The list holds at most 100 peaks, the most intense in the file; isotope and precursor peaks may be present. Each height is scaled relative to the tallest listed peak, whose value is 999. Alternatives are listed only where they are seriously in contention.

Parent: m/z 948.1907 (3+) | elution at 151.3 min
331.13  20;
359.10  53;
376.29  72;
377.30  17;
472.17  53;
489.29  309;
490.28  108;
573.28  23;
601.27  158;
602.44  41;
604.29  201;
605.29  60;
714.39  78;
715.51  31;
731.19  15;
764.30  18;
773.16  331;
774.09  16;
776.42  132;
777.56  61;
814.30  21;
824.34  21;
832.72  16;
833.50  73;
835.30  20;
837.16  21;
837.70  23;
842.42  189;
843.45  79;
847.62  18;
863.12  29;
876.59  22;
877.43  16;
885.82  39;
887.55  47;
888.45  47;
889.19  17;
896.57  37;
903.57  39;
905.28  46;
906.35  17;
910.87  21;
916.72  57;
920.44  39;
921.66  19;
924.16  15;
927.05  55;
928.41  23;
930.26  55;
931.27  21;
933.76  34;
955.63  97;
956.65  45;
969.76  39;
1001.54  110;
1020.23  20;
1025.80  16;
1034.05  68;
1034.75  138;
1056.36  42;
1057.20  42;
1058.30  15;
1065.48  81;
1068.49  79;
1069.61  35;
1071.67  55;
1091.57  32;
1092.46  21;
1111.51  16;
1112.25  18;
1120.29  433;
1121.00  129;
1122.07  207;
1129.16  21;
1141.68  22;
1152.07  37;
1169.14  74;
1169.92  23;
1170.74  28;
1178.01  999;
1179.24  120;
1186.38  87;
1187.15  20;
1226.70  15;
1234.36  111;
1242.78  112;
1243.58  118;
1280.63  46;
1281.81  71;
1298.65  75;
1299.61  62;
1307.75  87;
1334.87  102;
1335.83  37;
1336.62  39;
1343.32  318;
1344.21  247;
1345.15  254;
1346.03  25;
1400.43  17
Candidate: [+229.1629]-ELELQILTEPIRSWEGDDIK[+229.1629]
Estimated confidence: 99%
Modifications: a TMT 6/10/11-plex tag on the N-terminus and a TMT 6/10/11-plex tag on K20
Molecular formula: C122[13C]8H210N28[15N]2O40
Precursor mass error: -0.9 ppm
Explained intensity: 58%
Bond coverage: 12 of 19
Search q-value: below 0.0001
Protein match: Rho guanine nucleotide exchange factor 7 (Arhgef7, Q9ES28)
Location: 435-454
Taxon: Mus musculus
Residues the ladder does not order: L7-E9, P10-S13, W14-E15, G16-D17
Ion assignments:
  376.29 y1
  489.29 y2
  604.29 y3
  776.42 y5
  1091.57 y7
  773.16 y11 2+
  1001.54 y15 2+
  1065.48 y16 2+
  1122.07 y17 2+
  1186.38 y18 2+
  1242.78 y19 2+
  472.17 b2
  601.27 b3
  714.39 b4
  842.42 b5
  955.63 b6
  1298.65 b9
  876.59 b13 2+
  1034.05 b15 2+
  1120.29 b17 2+
  1178.01 b18 2+
  1280.63 b9-H2O
  573.28 a3
  1141.68 a8
  1234.36 b19 2+ or y19-NH3 2+
  377.30 y1 isotope
  490.28 y2 isotope
  602.44 b3 isotope
  605.29 y3 isotope
  715.51 b4 isotope
  777.56 y5 isotope
  843.45 b5 isotope
  956.65 b6 isotope
  1092.46 y7 isotope
  1299.61 b9 isotope

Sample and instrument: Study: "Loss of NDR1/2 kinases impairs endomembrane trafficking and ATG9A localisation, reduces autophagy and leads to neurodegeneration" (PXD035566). Species sampled: Mus musculus. Sample details: strain: C57BL/6J background; material: hippocampus; time: postnatal day 20; extract: total proteome (phospho-enrichment flow-through), high-pH reversed-phase fraction; tmt mix: 5 control and 5 Ndr1/2 double knockout hippocampi; fraction: high-pH fraction 4. The digest was prepared with trypsin. Acquired on Orbitrap Eclipse with CID. MS2 resolution: low (0.5 m/z tolerance).